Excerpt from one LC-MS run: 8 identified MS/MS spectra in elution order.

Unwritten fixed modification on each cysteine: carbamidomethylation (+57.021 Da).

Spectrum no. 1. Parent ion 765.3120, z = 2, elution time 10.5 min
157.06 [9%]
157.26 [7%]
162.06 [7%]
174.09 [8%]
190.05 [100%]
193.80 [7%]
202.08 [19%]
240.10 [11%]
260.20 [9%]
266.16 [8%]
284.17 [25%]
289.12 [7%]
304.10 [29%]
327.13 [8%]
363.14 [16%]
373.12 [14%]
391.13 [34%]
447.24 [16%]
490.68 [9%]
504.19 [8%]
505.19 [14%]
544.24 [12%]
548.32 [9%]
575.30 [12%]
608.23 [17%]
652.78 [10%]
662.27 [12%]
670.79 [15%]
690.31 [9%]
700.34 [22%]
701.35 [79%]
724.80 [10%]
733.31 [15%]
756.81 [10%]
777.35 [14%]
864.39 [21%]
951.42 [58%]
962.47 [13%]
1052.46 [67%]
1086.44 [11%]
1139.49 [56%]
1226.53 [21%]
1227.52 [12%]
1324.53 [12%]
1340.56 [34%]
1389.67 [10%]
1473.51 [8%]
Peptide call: [Acetyl]-M[Oxidation]NSSTSSSDQYHK
Conf.: confident, 99%
Could also be: none close
Fragment annotation: a_1 = 162.06 | internal NS-CO = 174.09 | b_1 = 190.05 | internal NS = 202.08 | b_2-CH4SO = 240.10 | y_2 = 284.17 | b_2 = 304.10 | b_3-CH4SO = 327.13 | a_3 = 363.14 | b_3-H2O = 373.12 | b_3 = 391.13 | y_3 = 447.24 | y_4 = 575.30 | y_12-NH3^2 = 662.27 | y_12^2 = 670.79 | y_5 = 690.31 | p-CH4SO^2 = 733.31 | p-NH3^2 = 756.81 | y_6 = 777.35 | y_7 = 864.39 | y_8 = 951.42 | y_9 = 1052.46 | y_10 = 1139.49 | y_11 = 1226.53 | y_12 = 1340.56

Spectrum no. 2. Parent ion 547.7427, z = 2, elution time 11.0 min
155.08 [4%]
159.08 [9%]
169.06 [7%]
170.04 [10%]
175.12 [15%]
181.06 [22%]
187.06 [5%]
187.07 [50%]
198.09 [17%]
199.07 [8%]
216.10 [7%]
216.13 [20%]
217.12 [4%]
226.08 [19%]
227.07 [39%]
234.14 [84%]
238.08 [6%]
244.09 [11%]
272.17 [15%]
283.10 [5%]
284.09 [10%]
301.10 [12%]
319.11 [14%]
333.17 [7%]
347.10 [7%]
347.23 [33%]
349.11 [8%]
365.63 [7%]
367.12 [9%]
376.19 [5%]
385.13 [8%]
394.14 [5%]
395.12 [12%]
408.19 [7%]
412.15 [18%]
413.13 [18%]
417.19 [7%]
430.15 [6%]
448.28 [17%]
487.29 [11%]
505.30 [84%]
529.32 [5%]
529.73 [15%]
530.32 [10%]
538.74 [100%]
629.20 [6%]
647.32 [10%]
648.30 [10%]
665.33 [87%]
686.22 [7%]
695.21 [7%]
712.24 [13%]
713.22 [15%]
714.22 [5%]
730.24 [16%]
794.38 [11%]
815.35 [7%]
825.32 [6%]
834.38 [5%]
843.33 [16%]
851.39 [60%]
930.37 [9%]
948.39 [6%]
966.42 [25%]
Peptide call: QDGECGTLSK
Conf.: confident, 99%
Could also be: none close
Fragment annotation: internal GT = 159.08 | internal GE-H2O = 169.06 | internal GE = 187.07 | a_2 = 216.10 | y_2-H2O = 216.13 | y_2-NH3 = 217.12 | b_2-H2O = 226.08 | b_2-NH3 = 227.07 | y_2 = 234.14 | b_2 = 244.09 | b_3-H2O = 283.10 | b_3-NH3 = 284.09 | internal CGT-H2O = 301.10 | internal CGT = 319.11 | y_6^2 = 333.17 | internal GEC = 347.10 | y_3 = 347.23 | b_4-H2O = 412.15 | b_4-NH3 = 413.13 | y_8-H2O^2 = 417.19 | b_4 = 430.15 | y_4 = 448.28 | y_5-H2O = 487.29 | y_5 = 505.30 | p-H2O^2 = 538.74 | b_6-H2O = 629.20 | y_6-H2O = 647.32 | y_6-NH3 = 648.30 | y_6 = 665.33 | b_7-H2O = 730.24 | y_7 = 794.38 | b_8-H2O = 843.33 | y_8 = 851.39 | b_9-H2O = 930.37 | y_9 = 966.42

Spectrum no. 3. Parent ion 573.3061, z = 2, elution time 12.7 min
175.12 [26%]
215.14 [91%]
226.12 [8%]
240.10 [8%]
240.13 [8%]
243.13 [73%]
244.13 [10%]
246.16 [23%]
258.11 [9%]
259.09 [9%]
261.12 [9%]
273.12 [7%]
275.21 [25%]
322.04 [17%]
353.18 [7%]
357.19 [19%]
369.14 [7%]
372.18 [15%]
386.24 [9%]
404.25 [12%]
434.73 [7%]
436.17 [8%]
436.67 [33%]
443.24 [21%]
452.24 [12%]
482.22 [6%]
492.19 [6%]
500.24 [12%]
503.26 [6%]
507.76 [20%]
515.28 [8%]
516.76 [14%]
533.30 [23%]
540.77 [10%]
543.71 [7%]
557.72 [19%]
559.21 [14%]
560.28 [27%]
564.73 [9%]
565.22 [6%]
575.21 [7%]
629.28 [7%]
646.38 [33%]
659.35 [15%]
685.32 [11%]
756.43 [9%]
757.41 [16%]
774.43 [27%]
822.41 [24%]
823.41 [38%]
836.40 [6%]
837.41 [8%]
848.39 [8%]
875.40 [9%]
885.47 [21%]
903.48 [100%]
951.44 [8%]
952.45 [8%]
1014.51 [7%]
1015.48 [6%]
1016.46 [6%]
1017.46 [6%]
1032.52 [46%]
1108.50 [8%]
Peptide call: LEEQLEEKK
Conf.: confident, 99%
Could also be: none close
Fragment annotation: a_2 = 215.14 | internal EQ-H2O = 240.10 | b_2 = 243.13 | internal EQ = 258.11 | internal EE = 259.09 | y_2 = 275.21 | b_3 = 372.18 | y_3-H2O = 386.24 | y_3 = 404.25 | y_7-H2O^2 = 443.24 | y_7^2 = 452.24 | b_4-H2O = 482.22 | b_4 = 500.24 | y_8-H2O^2 = 507.76 | y_4-H2O = 515.28 | y_8^2 = 516.76 | y_4 = 533.30 | y_5 = 646.38 | y_6-H2O = 756.43 | y_6-NH3 = 757.41 | y_6 = 774.43 | y_7-H2O = 885.47 | y_7 = 903.48 | y_8-H2O = 1014.51 | y_8 = 1032.52

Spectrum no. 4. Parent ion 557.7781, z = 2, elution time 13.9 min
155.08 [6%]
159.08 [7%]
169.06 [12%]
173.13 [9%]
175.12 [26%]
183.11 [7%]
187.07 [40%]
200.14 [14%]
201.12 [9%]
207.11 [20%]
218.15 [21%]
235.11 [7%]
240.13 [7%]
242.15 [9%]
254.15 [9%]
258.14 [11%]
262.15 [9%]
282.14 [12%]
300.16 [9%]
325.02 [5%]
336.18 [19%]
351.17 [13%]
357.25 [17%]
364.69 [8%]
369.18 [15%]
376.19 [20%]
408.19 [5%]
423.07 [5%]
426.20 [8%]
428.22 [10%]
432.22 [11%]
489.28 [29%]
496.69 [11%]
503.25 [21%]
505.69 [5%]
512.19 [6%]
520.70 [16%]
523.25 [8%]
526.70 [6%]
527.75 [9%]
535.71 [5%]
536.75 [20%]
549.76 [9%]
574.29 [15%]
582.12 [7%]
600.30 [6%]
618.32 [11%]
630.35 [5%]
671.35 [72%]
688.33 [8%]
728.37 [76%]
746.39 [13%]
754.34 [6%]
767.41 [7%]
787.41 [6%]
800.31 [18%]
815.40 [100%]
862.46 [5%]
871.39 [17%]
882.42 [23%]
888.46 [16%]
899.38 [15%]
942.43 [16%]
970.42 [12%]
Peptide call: EGLSGPAAQER
Conf.: confident, 99%
Could also be: none close
Fragment annotation: internal GP = 155.08 | a_2 = 159.08 | b_2-H2O = 169.06 | internal LS-CO = 173.13 | y_1 = 175.12 | internal LS-H2O = 183.11 | b_2 = 187.07 | internal LS = 201.12 | internal PAA = 240.13 | internal GLS = 258.14 | b_3-H2O = 282.14 | b_3 = 300.16 | y_6^2 = 336.18 | y_7^2 = 364.69 | b_4-H2O = 369.18 | b_5-H2O = 426.20 | y_3 = 432.22 | y_4 = 503.25 | b_6-H2O = 523.25 | y_5 = 574.29 | y_6 = 671.35 | y_7 = 728.37 | y_8 = 815.40

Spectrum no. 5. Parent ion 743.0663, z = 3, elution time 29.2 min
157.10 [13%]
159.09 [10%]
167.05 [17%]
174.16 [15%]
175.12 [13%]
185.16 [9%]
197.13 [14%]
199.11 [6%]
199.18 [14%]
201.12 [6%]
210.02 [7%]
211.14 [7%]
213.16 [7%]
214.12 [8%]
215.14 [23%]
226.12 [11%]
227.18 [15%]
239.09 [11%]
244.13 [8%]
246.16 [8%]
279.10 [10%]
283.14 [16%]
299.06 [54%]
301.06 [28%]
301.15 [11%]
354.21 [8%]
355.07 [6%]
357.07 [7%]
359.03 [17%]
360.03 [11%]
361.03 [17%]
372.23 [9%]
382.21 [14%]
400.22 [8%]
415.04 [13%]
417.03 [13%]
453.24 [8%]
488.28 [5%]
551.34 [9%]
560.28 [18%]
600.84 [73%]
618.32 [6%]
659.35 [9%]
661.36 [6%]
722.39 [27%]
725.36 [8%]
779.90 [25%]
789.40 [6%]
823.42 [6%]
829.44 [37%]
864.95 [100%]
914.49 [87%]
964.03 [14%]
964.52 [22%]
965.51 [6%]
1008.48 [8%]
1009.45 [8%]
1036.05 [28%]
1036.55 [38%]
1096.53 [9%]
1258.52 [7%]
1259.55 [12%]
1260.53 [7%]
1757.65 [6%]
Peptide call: GVGSVVAVDQDPNTRYPVVVR
Conf.: confident, 99%
Could also be: none close
Fragment annotation: b_2 = 157.10 | y_1 = 175.12 | internal PV = 197.13 | b_3 = 214.12 | internal VGS-H2O = 226.12 | internal VGS = 244.13 | b_4-H2O = 283.14 | b_4 = 301.15 | a_5 = 372.23 | b_5-H2O = 382.21 | b_5 = 400.22 | y_10^2 = 600.84 | y_12^2 = 722.39 | y_13^2 = 779.90 | y_14^2 = 829.44 | y_15^2 = 864.95 | y_16^2 = 914.49 | y_17^2 = 964.03 | y_17^2 M+1 = 964.52 | y_19^2 = 1036.05

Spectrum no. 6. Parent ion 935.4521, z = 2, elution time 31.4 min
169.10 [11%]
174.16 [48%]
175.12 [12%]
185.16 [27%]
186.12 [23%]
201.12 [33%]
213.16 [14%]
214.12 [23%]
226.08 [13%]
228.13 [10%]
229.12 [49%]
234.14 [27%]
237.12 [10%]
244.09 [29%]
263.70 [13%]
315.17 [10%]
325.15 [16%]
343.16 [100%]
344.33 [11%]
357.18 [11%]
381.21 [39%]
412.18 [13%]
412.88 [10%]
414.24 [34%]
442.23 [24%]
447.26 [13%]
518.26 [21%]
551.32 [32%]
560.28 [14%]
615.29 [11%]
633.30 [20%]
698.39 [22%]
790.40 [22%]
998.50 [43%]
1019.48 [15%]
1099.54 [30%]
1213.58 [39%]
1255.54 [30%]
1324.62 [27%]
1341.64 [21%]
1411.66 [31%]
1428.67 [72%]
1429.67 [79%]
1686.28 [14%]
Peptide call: VENVSQNTGNEFGLFSK
Conf.: confident, 99%
Could also be: none close
Fragment annotation: internal NV-CO = 186.12 | a_2 = 201.12 | internal NV = 214.12 | internal EN-H2O = 226.08 | b_2 = 229.12 | y_2 = 234.14 | internal EN = 244.09 | a_3 = 315.17 | b_3-H2O = 325.15 | b_3 = 343.16 | y_3 = 381.21 | a_4 = 414.24 | b_4 = 442.23 | y_5 = 551.32 | y_6 = 698.39 | y_9 = 998.50 | y_10 = 1099.54 | y_11 = 1213.58 | y_12-NH3 = 1324.62 | y_12 = 1341.64 | y_13-NH3 = 1411.66 | y_13 = 1428.67 | y_13 M+1 = 1429.67

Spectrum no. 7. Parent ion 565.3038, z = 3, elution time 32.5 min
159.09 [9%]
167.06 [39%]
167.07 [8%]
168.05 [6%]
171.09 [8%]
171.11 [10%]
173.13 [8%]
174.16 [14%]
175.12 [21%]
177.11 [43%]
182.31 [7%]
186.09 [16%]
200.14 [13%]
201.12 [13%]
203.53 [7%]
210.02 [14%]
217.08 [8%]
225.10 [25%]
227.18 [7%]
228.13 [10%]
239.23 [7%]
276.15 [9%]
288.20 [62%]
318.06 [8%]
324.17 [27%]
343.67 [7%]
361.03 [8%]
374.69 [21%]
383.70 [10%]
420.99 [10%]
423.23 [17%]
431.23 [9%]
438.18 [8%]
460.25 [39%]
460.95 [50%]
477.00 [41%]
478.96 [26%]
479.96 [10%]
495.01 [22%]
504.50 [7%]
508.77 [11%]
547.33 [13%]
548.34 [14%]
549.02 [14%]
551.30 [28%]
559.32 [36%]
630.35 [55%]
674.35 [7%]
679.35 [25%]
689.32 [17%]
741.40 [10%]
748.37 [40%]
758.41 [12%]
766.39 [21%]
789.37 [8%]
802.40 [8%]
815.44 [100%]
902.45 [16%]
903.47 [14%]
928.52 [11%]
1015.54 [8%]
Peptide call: SHVVQQSIGQAVGDLR
Conf.: confident, 99%
Could also be: none close
Fragment annotation: internal IG = 171.11 | internal SI-CO = 173.13 | y_1 = 175.12 | internal GQ = 186.09 | internal VQ-CO = 200.14 | internal SI = 201.12 | b_2 = 225.10 | internal VQ = 228.13 | b_5^2 = 276.15 | y_2 = 288.20 | b_3 = 324.17 | b_7-H2O^2 = 374.69 | b_7^2 = 383.70 | b_4 = 423.23 | b_8-H2O^2 = 431.23 | y_4 = 460.25 | b_5 = 551.30 | y_5 = 559.32 | y_6 = 630.35 | b_6 = 679.35 | y_7-NH3 = 741.40 | b_7-H2O = 748.37 | y_7 = 758.41 | b_7 = 766.39 | y_8 = 815.44 | y_9 = 928.52 | y_10 = 1015.54

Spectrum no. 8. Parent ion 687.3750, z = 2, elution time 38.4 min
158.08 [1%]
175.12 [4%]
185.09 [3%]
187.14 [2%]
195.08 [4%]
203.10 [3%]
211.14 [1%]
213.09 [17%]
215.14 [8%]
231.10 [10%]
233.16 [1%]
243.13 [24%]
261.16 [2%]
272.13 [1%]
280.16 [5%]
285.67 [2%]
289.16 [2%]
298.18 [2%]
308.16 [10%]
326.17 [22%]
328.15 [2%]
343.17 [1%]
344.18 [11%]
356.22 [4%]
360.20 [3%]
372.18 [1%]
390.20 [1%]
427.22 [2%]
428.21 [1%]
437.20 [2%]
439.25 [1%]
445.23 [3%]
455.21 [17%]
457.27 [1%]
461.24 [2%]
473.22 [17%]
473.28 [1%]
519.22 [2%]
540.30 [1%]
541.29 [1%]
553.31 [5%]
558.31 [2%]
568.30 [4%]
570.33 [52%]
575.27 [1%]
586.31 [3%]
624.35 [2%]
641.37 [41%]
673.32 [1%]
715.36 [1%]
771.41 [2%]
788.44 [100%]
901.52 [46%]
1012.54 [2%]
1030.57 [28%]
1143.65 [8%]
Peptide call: ETLEIFAPLANR
Conf.: confident, 99%
Could also be: none close
Fragment annotation: y_1 = 175.12 | internal TL-CO = 187.14 | a_2 = 203.10 | internal PL = 211.14 | b_2-H2O = 213.09 | internal TL = 215.14 | b_2 = 231.10 | internal IF-CO = 233.16 | internal LE = 243.13 | internal IF = 261.16 | y_2-NH3 = 272.13 | y_2 = 289.16 | b_3-H2O = 326.17 | y_3-NH3 = 343.17 | b_3 = 344.18 | internal LEI = 356.22 | y_3 = 360.20 | internal EIF = 390.20 | a_4 = 445.23 | b_4-H2O = 455.21 | internal TLEI = 457.27 | internal EIFA = 461.24 | b_4 = 473.22 | y_4 = 473.28 | y_5-NH3 = 553.31 | a_5 = 558.31 | b_5-H2O = 568.30 | y_5 = 570.33 | b_5 = 586.31 | y_6-NH3 = 624.35 | y_6 = 641.37 | b_6-H2O = 715.36 | y_7-NH3 = 771.41 | y_7 = 788.44 | y_8 = 901.52 | y_9 = 1030.57 | y_10 = 1143.65

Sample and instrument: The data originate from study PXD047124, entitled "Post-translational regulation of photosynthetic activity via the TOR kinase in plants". Taxon: Nicotiana benthamiana. The study asks how TOR kinase regulates the chloroplast ppGpp synthase RSH3. Proteomic runs in Nicotiana benthamiana leaves test proximity labelling of proteins by TurboID-LST8 against a TurboID-YFP control (with or without co-expressed RSH3-GFP, 30 min or 2 h biotin). They also map phosphosites on immunoprecipitated RSH3 N-terminal region-GFP after TOR inhibition with AZD-8055 or a mock control. Recorded for this sample: material: leaf; treatment: biotin labelling; time: 30 min; extract: streptavidin enrichment of biotinylated proteins. Protease: trypsin. Peptides were fragmented with HCD and the spectra were recorded on Q Exactive.